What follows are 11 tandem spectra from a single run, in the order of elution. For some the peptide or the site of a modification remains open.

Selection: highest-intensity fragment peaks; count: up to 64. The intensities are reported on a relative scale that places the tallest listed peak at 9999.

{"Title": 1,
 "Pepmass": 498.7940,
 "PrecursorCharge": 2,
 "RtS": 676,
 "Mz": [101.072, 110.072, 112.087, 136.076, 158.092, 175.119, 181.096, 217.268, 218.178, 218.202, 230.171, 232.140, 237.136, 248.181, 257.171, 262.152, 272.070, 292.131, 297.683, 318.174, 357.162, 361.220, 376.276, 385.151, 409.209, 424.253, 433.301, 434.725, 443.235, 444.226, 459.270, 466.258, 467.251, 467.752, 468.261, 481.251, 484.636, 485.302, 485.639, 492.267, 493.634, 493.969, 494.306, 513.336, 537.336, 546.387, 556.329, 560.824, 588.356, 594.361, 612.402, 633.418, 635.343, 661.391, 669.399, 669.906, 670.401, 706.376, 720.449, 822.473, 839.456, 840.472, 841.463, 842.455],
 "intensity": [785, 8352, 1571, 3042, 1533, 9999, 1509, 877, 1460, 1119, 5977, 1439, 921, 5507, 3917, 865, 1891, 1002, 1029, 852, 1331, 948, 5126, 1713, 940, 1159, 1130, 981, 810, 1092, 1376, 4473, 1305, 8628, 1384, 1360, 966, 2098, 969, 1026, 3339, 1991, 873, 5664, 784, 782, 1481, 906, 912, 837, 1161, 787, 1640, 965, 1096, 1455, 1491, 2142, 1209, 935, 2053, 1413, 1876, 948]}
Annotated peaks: H immonium (110.072), R-NH3 immonium (112.087), y1-NH3 (158.092), y1 (175.119), intact tag (230.171), b4 2+ (297.683), b2 (424.253), b3 (537.336), b4 (594.361), b6 (822.473)
Call: (tmt)-GHLGVER
Reliability: 25%
Competing matches: anything else (confidence 75%)

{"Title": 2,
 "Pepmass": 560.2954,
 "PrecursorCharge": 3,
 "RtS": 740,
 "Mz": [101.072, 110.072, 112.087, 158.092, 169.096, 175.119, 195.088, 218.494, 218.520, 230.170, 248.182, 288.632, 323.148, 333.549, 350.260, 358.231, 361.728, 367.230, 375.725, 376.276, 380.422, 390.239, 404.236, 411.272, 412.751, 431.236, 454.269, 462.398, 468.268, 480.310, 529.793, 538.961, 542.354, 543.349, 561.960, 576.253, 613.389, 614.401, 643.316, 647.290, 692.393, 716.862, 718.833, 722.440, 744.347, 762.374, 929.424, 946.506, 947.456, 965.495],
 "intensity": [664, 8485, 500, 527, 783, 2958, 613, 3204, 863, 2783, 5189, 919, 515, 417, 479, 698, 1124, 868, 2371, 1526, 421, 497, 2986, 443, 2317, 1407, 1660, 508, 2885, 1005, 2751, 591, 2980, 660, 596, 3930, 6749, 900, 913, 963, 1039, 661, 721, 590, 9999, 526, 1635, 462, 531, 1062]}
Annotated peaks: Q immonium (101.072), H immonium (110.072), R-NH3 immonium (112.087), y1-NH3 (158.092), int(PA) (169.096), y1 (175.119), int(HG) (195.088), intact tag (230.170), y5 2+ (288.632), int(HGQ) (323.148), b1 (358.231), b5 2+ (375.725), b6 2+ (404.236), b7 2+ (468.268), b3 (542.354), y5 (576.253), b4 (613.389), y6 (647.290), y7 (744.347), y9 (929.424)
Call: (tmt)-QLAAHGQPAPSC(cam)GR
Reliability: 98%

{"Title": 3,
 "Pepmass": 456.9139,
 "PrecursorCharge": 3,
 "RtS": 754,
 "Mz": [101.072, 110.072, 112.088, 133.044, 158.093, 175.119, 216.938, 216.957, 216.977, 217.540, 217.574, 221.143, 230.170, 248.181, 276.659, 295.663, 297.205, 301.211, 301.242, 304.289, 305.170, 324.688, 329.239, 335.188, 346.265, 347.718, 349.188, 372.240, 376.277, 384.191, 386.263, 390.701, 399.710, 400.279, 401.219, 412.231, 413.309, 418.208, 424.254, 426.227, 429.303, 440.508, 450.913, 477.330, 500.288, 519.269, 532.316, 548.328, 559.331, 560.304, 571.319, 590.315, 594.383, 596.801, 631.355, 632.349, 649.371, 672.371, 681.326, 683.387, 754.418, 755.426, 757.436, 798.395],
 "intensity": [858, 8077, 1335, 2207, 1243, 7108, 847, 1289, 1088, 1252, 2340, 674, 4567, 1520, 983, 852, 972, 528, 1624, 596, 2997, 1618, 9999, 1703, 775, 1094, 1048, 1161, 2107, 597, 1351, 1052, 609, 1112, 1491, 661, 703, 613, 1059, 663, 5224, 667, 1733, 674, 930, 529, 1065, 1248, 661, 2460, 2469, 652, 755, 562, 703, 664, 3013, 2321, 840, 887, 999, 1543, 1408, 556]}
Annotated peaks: no ion series assigned
Call: no confident match

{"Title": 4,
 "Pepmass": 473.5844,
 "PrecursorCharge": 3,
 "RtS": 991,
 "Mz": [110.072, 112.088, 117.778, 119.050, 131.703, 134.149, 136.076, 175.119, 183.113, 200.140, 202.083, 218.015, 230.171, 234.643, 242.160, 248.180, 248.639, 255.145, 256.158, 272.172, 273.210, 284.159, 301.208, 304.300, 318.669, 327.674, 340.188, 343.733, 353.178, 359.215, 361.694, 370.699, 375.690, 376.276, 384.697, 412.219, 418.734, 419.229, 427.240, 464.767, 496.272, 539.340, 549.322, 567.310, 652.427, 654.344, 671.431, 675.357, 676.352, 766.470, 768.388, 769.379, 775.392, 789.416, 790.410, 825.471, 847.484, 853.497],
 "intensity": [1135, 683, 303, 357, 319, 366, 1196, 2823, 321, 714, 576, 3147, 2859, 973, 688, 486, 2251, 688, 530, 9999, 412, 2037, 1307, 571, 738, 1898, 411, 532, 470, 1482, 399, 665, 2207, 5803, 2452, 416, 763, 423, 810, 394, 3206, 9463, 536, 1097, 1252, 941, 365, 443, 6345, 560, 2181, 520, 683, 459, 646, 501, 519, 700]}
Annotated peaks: no ion series assigned
Call: no confident match
Seems to contain ions of: (tmt)-EHASNIYK(tmt)/3 at m/z 473.94, with y1 (376.276), b2 (496.272), y2 (539.340), b3 (567.310), y3 (652.427), b4 (654.344), y4 (766.470), b5 (768.388), y5 (853.497)

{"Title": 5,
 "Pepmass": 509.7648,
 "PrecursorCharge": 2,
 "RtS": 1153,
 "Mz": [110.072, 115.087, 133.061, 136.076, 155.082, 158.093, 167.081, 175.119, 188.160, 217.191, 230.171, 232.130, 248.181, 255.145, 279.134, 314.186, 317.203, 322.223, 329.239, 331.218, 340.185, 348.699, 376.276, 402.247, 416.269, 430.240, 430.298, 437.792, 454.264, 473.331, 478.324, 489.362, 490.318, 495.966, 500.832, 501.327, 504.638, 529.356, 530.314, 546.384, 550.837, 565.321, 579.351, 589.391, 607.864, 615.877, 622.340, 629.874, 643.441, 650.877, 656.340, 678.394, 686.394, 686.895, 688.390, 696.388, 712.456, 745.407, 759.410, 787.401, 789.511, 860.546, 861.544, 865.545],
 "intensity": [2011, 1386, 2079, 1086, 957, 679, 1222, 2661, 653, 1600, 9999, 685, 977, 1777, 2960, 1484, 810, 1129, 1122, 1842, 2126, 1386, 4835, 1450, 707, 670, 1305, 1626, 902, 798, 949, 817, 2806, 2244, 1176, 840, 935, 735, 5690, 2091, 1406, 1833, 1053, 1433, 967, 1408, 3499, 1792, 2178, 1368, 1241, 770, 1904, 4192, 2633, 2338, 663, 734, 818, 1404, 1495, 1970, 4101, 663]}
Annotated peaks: y1 (133.061), intact tag (230.171), y2 (232.130), b1 (329.239), b2 (416.269), b3 (530.314), b5 (787.401)
Call: (tmt)-VSNPC(cam)VN
Reliability: 40%
Competing matches: anything else (confidence 60%)

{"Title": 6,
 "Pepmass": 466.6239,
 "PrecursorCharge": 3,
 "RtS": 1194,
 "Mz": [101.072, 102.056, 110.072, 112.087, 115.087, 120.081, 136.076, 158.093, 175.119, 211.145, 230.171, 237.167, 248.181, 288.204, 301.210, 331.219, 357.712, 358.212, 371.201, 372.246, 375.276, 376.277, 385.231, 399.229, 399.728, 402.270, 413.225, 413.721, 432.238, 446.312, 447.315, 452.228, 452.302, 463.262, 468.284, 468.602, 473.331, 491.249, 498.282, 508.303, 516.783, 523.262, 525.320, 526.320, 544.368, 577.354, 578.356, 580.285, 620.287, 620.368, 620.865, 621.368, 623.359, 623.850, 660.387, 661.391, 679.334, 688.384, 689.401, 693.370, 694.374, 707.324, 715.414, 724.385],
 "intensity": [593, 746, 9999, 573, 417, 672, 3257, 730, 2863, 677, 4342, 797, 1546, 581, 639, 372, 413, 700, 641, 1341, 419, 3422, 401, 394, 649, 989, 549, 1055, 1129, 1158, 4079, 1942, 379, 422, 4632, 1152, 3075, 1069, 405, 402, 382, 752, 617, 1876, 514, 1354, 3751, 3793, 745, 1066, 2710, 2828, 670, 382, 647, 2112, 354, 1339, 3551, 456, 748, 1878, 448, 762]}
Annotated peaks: no ion series assigned
Call: not identified
Seems to contain ions of: (tmt)-TC(cam)ESLGAGGYR/3 at m/z 467.23, with y1 (175.119), y4 (452.228), b2 (491.249), y5 (523.262), y6 (580.285), b3 (620.287), y7 (693.370), b4 (707.324)

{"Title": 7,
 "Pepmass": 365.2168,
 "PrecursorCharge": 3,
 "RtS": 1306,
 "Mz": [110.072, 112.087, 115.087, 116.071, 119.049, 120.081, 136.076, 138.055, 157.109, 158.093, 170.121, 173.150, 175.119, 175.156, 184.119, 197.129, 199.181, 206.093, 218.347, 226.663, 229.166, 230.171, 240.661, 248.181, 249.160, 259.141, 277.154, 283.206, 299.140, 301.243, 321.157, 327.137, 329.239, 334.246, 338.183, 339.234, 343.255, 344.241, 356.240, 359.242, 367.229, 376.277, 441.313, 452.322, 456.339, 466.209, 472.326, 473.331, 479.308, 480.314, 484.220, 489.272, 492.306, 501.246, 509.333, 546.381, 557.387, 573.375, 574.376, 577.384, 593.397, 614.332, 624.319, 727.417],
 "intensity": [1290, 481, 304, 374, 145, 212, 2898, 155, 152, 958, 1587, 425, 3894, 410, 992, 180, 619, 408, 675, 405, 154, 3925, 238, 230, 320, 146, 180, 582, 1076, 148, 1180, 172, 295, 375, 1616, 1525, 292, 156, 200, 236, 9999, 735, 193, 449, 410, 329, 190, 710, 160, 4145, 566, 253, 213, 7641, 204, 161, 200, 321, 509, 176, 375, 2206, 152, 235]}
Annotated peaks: no ion series assigned
Call: unknown

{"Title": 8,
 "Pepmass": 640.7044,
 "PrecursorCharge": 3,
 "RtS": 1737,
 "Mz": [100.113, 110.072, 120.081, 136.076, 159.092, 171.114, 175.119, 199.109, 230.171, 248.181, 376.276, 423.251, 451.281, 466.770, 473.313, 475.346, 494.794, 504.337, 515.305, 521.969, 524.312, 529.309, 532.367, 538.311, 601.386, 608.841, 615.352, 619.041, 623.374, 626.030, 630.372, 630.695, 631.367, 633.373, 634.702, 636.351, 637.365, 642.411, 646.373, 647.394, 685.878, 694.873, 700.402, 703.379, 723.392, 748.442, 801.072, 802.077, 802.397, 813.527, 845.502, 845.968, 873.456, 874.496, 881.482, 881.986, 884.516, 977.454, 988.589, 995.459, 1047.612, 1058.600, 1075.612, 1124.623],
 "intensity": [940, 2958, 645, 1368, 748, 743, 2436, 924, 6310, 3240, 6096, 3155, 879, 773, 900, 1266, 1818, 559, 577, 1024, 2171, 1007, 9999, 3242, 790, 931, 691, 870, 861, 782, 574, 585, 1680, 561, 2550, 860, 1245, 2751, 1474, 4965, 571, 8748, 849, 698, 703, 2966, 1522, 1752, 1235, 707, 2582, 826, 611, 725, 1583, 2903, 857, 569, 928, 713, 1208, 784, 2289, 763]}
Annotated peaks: no ion series assigned
Call: unidentified

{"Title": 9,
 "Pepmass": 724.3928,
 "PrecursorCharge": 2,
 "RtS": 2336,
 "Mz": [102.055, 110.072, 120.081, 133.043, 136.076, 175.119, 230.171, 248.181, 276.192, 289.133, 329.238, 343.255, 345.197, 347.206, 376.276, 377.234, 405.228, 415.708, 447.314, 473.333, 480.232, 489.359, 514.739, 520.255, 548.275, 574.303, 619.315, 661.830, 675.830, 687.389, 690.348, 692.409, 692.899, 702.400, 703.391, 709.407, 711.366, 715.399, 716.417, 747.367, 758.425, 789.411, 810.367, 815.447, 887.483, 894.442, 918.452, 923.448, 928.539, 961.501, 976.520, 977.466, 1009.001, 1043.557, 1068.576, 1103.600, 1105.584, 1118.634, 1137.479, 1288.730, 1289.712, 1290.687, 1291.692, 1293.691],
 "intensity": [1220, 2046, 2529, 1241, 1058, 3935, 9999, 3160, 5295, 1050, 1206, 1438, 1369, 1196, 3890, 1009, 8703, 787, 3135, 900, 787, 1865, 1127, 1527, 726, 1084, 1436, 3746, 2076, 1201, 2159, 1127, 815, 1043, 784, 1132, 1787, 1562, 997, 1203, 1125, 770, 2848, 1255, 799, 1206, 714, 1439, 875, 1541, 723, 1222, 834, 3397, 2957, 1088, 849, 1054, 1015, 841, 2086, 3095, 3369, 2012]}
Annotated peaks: E immonium (102.055), y1 (175.119), intact tag (230.171), b1 (343.255), y7-H2O 2+ (415.708), y8-NH3 2+ (480.232), y5 (690.348), y6 (747.367), b5 (758.425), b6 (887.483)
Call: (tmt)-LEQTGETERR
Reliability: 45%
Competing matches: anything else (confidence 55%)

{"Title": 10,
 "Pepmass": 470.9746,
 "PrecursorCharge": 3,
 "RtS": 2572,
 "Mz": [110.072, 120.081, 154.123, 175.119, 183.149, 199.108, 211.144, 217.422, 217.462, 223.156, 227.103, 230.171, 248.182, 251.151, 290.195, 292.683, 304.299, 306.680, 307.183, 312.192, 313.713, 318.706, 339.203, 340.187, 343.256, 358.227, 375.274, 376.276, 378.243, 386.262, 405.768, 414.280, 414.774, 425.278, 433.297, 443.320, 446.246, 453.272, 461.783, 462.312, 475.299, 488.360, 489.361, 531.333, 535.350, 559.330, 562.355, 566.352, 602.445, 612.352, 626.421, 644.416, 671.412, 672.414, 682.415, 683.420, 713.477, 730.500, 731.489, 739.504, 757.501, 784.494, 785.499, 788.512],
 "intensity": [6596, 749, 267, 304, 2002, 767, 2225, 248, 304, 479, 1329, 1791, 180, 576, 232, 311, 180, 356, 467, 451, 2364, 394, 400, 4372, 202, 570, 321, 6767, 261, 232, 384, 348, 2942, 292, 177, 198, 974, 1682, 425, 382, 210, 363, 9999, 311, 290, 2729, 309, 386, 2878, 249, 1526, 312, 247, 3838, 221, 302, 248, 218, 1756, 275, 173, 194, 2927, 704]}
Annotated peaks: H immonium (110.072), int(LH-CO) (223.156), intact tag (230.171), int(LH) (251.151), y3 2+ (313.713), y1 (376.276), b2 (446.246), b6 2+ (461.783), y2 (489.361), a3 (531.333), b3 (559.330), y3 (626.421), a4 (644.416), b4 (672.414), y4 (739.504), a5 (757.501), b5 (785.499)
Call: (tmt)-SELLLHLK(tmt)
Reliability: 80%
Competing matches: anything else (confidence 20%)

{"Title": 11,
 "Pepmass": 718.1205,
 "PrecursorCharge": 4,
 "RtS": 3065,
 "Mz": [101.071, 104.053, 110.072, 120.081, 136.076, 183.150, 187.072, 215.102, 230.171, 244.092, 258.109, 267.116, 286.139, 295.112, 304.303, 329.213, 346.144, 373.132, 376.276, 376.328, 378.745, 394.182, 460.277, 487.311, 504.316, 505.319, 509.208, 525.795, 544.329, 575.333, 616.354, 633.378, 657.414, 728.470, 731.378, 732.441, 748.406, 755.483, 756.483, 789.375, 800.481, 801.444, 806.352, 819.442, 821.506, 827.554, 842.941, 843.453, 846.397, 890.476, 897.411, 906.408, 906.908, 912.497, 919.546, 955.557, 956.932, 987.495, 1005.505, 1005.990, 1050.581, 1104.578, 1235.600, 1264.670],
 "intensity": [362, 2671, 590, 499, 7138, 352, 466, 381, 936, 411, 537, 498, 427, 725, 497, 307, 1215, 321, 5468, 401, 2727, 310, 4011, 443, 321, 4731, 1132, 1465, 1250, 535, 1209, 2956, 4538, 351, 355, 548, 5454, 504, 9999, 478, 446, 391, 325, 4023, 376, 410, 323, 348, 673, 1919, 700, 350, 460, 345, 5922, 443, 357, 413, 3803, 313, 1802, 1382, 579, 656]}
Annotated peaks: no ion series assigned
Call: none found
Seems to contain ions of: (tmt)-GVSAIVYMVDAADQEK(tmt)/3 at m/z 718.73, with y1 (376.276), y2 (505.319), b4 (544.329), y3 (633.378), b5 (657.414), y4 (748.406), b6 (756.483), y5 (819.442), y6 (890.476), b7 (919.546), y7 (1005.505), b8 (1050.581), y8 (1104.578)

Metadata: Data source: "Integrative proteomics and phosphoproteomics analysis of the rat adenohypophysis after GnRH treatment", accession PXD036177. Taxonomy: Rattus norvegicus. Experimental condition: material: adenohypophysis; multiplexed conditions: negative control and GnRH (gonadorelin) treated. The enzyme used for digestion was trypsin. Acquisition: HCD on Q Exactive HF.